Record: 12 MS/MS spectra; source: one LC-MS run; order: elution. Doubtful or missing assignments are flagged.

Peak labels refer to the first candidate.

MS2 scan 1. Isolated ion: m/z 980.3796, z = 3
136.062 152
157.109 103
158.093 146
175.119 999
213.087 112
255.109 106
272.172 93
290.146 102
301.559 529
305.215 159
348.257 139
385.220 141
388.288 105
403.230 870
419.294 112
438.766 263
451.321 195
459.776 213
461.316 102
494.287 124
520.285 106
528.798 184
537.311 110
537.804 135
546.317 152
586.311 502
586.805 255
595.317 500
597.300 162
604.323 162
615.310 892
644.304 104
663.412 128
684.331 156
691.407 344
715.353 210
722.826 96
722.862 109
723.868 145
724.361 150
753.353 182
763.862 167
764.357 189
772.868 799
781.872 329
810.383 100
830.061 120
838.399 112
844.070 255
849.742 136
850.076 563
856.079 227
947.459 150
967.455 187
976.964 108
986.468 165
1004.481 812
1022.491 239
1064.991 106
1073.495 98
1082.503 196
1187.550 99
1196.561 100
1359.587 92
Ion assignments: -
ID: unidentified

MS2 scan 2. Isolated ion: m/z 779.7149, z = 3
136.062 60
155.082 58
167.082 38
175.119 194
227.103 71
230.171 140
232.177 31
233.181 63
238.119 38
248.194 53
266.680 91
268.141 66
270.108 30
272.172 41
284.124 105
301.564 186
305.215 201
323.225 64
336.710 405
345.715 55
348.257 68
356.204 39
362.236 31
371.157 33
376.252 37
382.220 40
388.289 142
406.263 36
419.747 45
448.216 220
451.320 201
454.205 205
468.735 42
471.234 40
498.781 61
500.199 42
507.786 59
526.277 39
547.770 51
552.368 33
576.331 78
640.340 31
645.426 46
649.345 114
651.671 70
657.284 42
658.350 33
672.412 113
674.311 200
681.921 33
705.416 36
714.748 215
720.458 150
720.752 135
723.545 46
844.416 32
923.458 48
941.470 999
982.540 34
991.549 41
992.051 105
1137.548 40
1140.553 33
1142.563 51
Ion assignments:
155.082 → int(PG)
175.119 → y1
227.103 → int(PE)
266.680 → b2^2+
270.108 → int(DPG)
284.124 → int(PAD)
305.215 → intact tag
336.710 → b4-H3PO4^2+
348.257 → a1
371.157 → int(SPAD)
376.252 → b1
448.216 → y4
468.735 → b6-H2O^2+
471.234 → y9^2+
500.199 → int(PEGSE)
507.786 → b8-H3PO4^2+
547.770 → b8-H2O^2+
649.345 → b11-H3PO4^2+
657.284 → y6-NH3
672.412 → b4-H3PO4
674.311 → y6
844.416 → y8
923.458 → y9-H2O
941.470 → y9
ID: [TMTpro]-ARAS[Phospho]PSASPADPGLPEGSER picked at isotope +1
ID confidence: moderate
Other possibilities: [TMTpro]-ARASPSAS[Phospho]PADPGLPEGSER picked at isotope +1, very low
Localization is not certain.
From protein: Regulator of G-protein signaling 20 (Rgs20, Q9QZB1)

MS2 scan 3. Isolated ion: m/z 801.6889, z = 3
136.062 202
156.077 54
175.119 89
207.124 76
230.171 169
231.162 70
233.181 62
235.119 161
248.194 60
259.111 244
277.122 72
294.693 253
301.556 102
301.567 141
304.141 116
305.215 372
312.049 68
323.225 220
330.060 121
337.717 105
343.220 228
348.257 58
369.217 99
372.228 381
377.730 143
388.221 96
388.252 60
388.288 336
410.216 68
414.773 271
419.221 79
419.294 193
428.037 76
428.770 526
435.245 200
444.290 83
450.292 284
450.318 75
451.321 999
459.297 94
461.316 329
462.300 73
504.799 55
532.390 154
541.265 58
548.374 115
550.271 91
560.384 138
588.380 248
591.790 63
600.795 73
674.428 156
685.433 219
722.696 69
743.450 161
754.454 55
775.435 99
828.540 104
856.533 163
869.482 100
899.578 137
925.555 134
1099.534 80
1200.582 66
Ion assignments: -
ID: no reliable match

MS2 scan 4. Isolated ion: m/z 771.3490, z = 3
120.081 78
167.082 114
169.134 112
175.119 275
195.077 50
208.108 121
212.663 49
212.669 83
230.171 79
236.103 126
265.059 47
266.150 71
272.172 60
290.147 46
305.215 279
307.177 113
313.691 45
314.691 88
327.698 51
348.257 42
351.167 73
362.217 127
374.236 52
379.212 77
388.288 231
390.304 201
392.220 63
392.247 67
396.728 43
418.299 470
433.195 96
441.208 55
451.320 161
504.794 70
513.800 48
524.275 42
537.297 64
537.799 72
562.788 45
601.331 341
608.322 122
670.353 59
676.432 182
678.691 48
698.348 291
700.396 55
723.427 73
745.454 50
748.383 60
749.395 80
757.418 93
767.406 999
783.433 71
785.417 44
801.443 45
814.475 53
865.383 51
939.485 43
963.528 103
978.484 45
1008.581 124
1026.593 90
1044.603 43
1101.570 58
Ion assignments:
120.081 → immonium F
175.119 → y1
272.172 → y2
305.215 → intact tag
313.691 → y5^2+
362.217 → y6^2+
392.247 → b1
396.728 → y7-H3PO4^2+
537.297 → y10-H3PO4^2+
537.799 → y10-H3PO4^2+ M+1
608.322 → b3
723.427 → y6
748.383 → b5-CH4SO
ID: [TMTpro]-STDM[Oxidation]GFT[Phospho]PPSS[Phospho]PPTRPR picked at isotope +1
ID confidence: very low

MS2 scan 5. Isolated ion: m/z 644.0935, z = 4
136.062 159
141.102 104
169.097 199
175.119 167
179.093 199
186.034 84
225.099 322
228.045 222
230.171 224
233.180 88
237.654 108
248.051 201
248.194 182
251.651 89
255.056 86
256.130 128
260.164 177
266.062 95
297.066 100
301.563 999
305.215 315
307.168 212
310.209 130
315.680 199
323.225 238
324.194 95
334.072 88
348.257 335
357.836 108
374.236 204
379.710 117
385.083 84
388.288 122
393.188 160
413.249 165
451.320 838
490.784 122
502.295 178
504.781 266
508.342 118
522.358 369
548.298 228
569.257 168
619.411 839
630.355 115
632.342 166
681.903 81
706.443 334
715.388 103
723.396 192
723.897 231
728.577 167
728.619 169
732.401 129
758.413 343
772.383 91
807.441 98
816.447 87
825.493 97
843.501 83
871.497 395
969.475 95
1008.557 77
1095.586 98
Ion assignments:
141.102 → int(PA-CO)
169.097 → int(PA)
225.099 → int(HS)
256.130 → int(SPA)
305.215 → intact tag
310.209 → y3^2+
393.188 → int(HSPA)
413.249 → y5-H2O^2+
451.320 → y1
502.295 → b2-H3PO4
504.781 → b6-H3PO4^2+
522.358 → y2
548.298 → b7-H3PO4^2+
619.411 → y3
630.355 → b3-H3PO4
632.342 → b9-H3PO4^2+
706.443 → y4
732.401 → b11-H3PO4^2+
758.413 → b4-H3PO4
772.383 → b11-H2O^2+
816.447 → b13-H3PO4^2+
825.493 → y5-H2O
843.501 → y5
871.497 → b5-H3PO4
969.475 → b5
1008.557 → b6-H3PO4
1095.586 → b7-H3PO4
ID: [TMTpro]-S[Phospho]QQQLHSPALSPAHSPAK[TMTpro] picked at isotope +1
ID confidence: very high
Explained intensity: 50% | Backbone bonds with an ion: 6 of 17 | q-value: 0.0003 | From protein: Protein bassoon (Bsn, O88737)

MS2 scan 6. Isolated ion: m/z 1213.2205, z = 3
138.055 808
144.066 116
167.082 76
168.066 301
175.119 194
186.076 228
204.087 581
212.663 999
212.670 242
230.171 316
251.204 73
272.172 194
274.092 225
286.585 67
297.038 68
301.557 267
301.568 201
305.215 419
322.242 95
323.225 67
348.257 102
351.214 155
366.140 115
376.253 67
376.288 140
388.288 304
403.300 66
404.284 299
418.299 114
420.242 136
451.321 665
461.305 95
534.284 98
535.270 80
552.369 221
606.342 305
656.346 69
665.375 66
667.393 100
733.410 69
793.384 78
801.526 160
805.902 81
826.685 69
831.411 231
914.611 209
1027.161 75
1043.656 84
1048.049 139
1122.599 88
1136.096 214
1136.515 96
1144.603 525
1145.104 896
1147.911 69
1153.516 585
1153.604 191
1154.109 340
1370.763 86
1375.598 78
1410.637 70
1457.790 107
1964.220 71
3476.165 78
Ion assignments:
175.119 → y1
272.172 → y2
305.215 → intact tag
376.288 → a1
404.284 → b1
606.342 → b3
801.526 → y4
914.611 → y5
1043.656 → y6
1153.516 → b8
1370.763 → y9-H2O
1457.790 → y10-H3PO4
ID: [TMTpro]-VSDSESEDPPRPQ[Deamidated]AS[Phospho]DS[Phospho]ESEELPK[TMTpro]PR
ID confidence: very low
Other possibilities: [TMTpro]-VSDSESEDPPRPQAS[Phospho]DSES[Phospho]EELPK[TMTpro]PR picked at isotope +1, very low; [TMTpro]-VSDSESEDPPRPQAS[Phospho]DS[Phospho]ESEELPK[TMTpro]PR picked at isotope +1, very low; [TMTpro]-VSDS[Phospho]ESEDPPRPQASDSES[Phospho]EELPK[TMTpro]PR picked at isotope +1, very low

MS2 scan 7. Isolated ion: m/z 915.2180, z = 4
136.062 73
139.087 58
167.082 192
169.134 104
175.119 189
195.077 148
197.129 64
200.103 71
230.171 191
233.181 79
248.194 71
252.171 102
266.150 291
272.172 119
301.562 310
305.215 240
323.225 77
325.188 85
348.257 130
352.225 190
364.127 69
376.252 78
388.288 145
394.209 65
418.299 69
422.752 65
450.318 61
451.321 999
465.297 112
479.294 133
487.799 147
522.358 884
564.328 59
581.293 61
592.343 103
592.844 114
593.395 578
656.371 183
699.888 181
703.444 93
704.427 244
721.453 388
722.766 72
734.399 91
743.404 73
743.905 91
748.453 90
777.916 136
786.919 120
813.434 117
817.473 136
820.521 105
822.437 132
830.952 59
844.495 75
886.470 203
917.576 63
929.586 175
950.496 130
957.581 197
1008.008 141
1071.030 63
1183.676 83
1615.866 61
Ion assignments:
169.134 → int(PV-CO)
197.129 → int(PV)
200.103 → int(AQ)
305.215 → intact tag
325.188 → int(PVQ)
348.257 → a1
376.252 → b1
422.752 → b5^2+
451.321 → y1
479.294 → b6^2+
522.358 → y2
592.343 → b8^2+
592.844 → b8^2+ M+1
593.395 → y3
656.371 → b9^2+
699.888 → b10^2+
703.444 → y4-H2O
704.427 → y4-NH3
721.453 → y4
734.399 → b11-H2O^2+
743.404 → b11^2+
743.905 → b11^2+ M+1
777.916 → b12-H2O^2+
786.919 → b12^2+
813.434 → b13-H2O^2+
820.521 → y5
822.437 → b13^2+
844.495 → b5
886.470 → b14^2+
917.576 → y6
929.586 → a6
950.496 → b15^2+
957.581 → b6
1008.008 → b16^2+
1071.030 → b18-H3PO4^2+
1183.676 → b8
ID: [TMTpro]-ARPSQLPEQSSSAQQN[Deamidated]GS[Phospho]VSDISPVQAAK[TMTpro] picked at isotope +1
ID confidence: high
Explained intensity: 67% | Backbone bonds with an ion: 18 of 28 | From protein: Kinesin-like protein KIF2A (Kif2a, P28740)

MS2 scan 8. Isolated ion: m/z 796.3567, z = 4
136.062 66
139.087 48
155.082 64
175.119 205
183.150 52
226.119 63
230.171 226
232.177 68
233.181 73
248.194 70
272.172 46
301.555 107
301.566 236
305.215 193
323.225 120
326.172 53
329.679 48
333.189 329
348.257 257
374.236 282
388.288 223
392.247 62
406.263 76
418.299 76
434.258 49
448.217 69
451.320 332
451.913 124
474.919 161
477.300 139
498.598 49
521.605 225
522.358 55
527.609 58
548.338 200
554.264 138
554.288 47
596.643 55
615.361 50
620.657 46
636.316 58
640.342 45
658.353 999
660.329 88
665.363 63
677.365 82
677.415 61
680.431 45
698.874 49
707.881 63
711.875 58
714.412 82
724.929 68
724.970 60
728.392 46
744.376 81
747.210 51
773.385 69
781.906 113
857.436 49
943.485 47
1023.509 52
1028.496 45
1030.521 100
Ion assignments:
175.119 → y1
226.119 → int(PGA)
305.215 → intact tag
326.172 → int(LDP)
329.679 → y6^2+
333.189 → y3
406.263 → b1
448.217 → y4
477.300 → b2
548.338 → b3
640.342 → y6-H2O
658.353 → y6
660.329 → b9-NH3^2+
677.365 → b10-H3PO4^2+
714.412 → b5-H3PO4
773.385 → y7
943.485 → y9
1030.521 → y10
ID: [TMTpro]-TAAPS[Phospho]PDRRDS[Phospho]AS[Phospho]PGAASGLDPLDSAR
ID confidence: moderate
Other possibilities: [TMTpro]-TAAPS[Phospho]PDRRDSAS[Phospho]PGAAS[Phospho]GLDPLDSAR, very low
Localization is not certain.
From protein: Potassium/sodium hyperpolarization-activated cyclic nucleotide-gated channel 2 (Hcn2, O88703)

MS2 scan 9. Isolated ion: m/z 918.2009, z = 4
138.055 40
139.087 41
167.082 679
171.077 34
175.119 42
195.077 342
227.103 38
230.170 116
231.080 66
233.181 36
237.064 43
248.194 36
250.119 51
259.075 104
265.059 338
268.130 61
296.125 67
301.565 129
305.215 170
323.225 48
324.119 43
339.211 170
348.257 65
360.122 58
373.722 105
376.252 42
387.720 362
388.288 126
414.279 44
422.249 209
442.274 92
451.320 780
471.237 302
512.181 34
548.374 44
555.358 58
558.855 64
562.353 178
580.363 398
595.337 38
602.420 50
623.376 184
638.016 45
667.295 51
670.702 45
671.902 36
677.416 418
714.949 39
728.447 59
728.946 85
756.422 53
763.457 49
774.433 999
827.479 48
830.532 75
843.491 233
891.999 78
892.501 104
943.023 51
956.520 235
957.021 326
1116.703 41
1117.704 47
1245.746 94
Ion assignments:
305.215 → intact tag
451.320 → y1
843.491 → b6
ID: [TMTpro]-GSPLSPQSSIDSELSTSELEDDSISMGYK[TMTpro] picked at isotope +2
ID confidence: very low
Other possibilities: [TMTpro]-GSPLSPQ[Deamidated]SSIDSELSTSELEDDSISMGYK[TMTpro] picked at isotope +1, very low
The extra dalton could be deamidation or an isotope peak.

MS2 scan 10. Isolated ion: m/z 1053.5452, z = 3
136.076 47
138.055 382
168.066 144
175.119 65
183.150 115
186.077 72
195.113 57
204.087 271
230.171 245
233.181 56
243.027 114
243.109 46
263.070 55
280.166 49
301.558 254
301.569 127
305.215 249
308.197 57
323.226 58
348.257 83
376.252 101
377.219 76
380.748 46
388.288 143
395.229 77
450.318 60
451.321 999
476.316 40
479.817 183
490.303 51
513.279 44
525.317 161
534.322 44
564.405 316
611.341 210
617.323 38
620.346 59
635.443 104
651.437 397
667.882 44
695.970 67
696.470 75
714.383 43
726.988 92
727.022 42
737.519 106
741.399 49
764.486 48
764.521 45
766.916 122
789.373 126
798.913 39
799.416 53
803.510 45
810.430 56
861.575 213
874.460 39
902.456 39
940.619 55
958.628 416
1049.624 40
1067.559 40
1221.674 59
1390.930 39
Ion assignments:
195.113 → int(PP)
263.070 → int(M[Oxidation]D)
305.215 → intact tag
308.197 → int(PPI)
395.229 → int(PPIS)
451.321 → y1
479.817 → y6^2+
525.317 → b5-H3PO4^2+
564.405 → y2
611.341 → b7-H3PO4^2+
651.437 → y3
667.882 → b8-H3PO4^2+
737.519 → b1
741.399 → b9-H3PO4^2+
764.521 → y4
798.913 → b10-H3PO4^2+
799.416 → b10-H3PO4^2+ M+1
861.575 → y5
940.619 → y6-H2O
958.628 → y6
1049.624 → b5-H3PO4
1221.674 → b7-H3PO4
ID: [TMTpro]-K[TMTpro]AGS[Phospho]DGDIM[Oxidation]DSSTETPPISIK[TMTpro] picked at isotope +1
ID confidence: very high
Explained intensity: 50% | Backbone bonds with an ion: 7 of 20 | From protein: Capping protein, Arp2/3 and myosin-I linker protein 2 (Carmil2, Q3V3V9)

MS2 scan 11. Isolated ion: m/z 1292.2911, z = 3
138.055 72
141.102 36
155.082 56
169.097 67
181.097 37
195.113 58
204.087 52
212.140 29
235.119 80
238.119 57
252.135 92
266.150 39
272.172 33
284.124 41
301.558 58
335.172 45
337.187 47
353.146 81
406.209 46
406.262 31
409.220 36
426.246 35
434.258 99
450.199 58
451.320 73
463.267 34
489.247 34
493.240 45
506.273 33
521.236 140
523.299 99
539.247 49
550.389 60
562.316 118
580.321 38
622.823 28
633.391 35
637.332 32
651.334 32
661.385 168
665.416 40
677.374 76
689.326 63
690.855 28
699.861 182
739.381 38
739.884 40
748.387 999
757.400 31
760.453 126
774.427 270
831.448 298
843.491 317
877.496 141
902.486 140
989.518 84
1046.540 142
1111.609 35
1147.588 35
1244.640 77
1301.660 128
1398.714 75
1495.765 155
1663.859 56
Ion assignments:
141.102 → int(PA-CO)
155.082 → int(PG)
169.097 → int(PA)
195.113 → int(PP)
252.135 → int(PPG)
266.150 → int(PPA)
272.172 → y2
284.124 → int(PAD)
337.187 → int(PPAA)
406.209 → int(PGPPG)
406.262 → a1
409.220 → y4-NH3
426.246 → y4
434.258 → b1
506.273 → y5-NH3
523.299 → y5
539.247 → int(PPAASD)
562.316 → b2
580.321 → y6
622.823 → y14^2+
633.391 → a3
651.334 → y15^2+
661.385 → b3
677.374 → y7
690.855 → y16-H2O^2+
699.861 → y16^2+
739.381 → y17-H2O^2+
739.884 → y17-H2O^2+ M+1
748.387 → y17^2+
757.400 → y8-NH3
760.453 → b4
774.427 → y8
831.448 → y9
843.491 → b5-H3PO4
902.486 → y10
989.518 → y11
1046.540 → y12
1147.588 → y13
1244.640 → y14
1301.660 → y15
1398.714 → y16
1495.765 → y17
1663.859 → y19
ID: [TMTpro]-EQVVT[Phospho]PPAASDIPADS[Phospho]PAPAPPGPTGSAGPPGPPGPR picked at isotope +1
ID confidence: moderate
Other possibilities: [TMTpro]-EQVVT[Phospho]PPAAS[Phospho]DIPADSPAPAPPGPTGSAGPPGPPGPR picked at isotope +1, very low; [TMTpro]-EQVVTPPAAS[Phospho]DIPADS[Phospho]PAPAPPGPTGSAGPPGPPGPR picked at isotope +1, very low
Localization is not certain.
From protein: SH3-containing GRB2-like protein 3-interacting protein 1 (Sgip1, Q8VD37)

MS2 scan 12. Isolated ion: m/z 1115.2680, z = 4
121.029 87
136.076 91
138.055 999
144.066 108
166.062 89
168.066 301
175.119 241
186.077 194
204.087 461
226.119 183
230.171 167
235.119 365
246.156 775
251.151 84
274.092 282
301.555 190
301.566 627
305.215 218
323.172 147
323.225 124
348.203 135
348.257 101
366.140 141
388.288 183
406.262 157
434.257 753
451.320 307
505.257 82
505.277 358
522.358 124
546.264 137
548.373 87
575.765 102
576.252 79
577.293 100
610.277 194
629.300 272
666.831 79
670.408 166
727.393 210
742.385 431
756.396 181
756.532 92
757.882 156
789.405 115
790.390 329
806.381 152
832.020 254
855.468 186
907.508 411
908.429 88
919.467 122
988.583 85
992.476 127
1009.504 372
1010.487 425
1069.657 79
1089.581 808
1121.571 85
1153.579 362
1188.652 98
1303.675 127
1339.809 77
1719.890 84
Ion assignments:
136.076 → immonium Y
175.119 → y1
246.156 → y2
305.215 → intact tag
323.172 → int(PPQ)
348.203 → int(PHI)
406.262 → a1
434.257 → b1
505.257 → b7-H3PO4^2+
546.264 → y5
577.293 → y10^2+
629.300 → y6-CH4SO
742.385 → y7-CH4SO
789.405 → b5
806.381 → y7
855.468 → y8-CH4SO
919.467 → y8
1009.504 → b7-H3PO4
1089.581 → y10-CH4SO
1153.579 → y10
1188.652 → y11-CH4SO
1303.675 → y12-CH4SO
ID: [TMTpro]-EPSGNHT[Phospho]PPQLS[Phospho]PSLSQSTYTTGGSLDVPHIIM[Oxidation]QGDAR picked at isotope +2
ID confidence: very low
Other possibilities: [TMTpro]-EPSGN[Deamidated]HT[Phospho]PPQLSPSLSQS[Phospho]TYTTGGSLDVPHIIM[Oxidation]QGDAR picked at isotope +1, very low

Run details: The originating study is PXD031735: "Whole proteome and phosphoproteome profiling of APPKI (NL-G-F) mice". The sample was prepared from Mus musculus. Brain proteome and phosphoproteome of APP knock-in (NL-G-F) mice were profiled with TMT labelling and compared with wild type controls to understand molecular changes in amyloid pathology. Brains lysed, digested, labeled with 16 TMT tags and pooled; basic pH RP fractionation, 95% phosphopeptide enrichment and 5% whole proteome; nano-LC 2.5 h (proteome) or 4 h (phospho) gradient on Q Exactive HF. Recorded for this sample: material: brain. Protein cleavage by trypsin. Run on Q Exactive HF, fragmented with HCD.